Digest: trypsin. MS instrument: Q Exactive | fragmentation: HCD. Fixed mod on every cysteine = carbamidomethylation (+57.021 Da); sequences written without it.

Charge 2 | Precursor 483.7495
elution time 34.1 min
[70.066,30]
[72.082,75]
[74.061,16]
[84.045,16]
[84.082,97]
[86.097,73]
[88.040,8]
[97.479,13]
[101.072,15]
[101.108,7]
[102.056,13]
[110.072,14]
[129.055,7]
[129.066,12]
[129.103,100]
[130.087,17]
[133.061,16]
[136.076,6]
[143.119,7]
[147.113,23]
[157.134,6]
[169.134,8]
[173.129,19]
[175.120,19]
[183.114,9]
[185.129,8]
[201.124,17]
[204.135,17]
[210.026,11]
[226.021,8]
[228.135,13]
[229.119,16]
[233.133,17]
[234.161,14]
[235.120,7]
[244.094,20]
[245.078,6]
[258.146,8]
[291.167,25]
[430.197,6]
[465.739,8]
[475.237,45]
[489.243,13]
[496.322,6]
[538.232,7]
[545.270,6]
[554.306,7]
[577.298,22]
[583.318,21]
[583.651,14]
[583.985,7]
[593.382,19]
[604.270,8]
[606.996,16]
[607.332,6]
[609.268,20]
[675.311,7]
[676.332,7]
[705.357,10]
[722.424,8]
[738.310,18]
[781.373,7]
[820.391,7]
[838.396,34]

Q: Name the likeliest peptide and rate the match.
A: {"KGEDFVSGK": 0.99}

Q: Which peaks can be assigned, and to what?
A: V immonium at 72.08 | E-H2O immonium at 84.05 | K-NH3 immonium at 84.08 | D immonium at 88.04 | a1 at 101.11 | E immonium at 102.06 | y1-H2O at 129.10 | y1-NH3 at 130.09 | y1 at 147.11 | y2 at 204.14 | y3 at 291.17 | b4 at 430.20 | precursor-NH3++ at 475.24 | b6 at 676.33 | y7 at 781.37 | b8 at 820.39 | y8 at 838.40

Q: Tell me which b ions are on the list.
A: b4, b6 and b8.

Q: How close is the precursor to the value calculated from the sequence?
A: Expected m/z 483.7482; deviation +2.7 ppm.

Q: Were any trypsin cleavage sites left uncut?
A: After K1; 1 in total.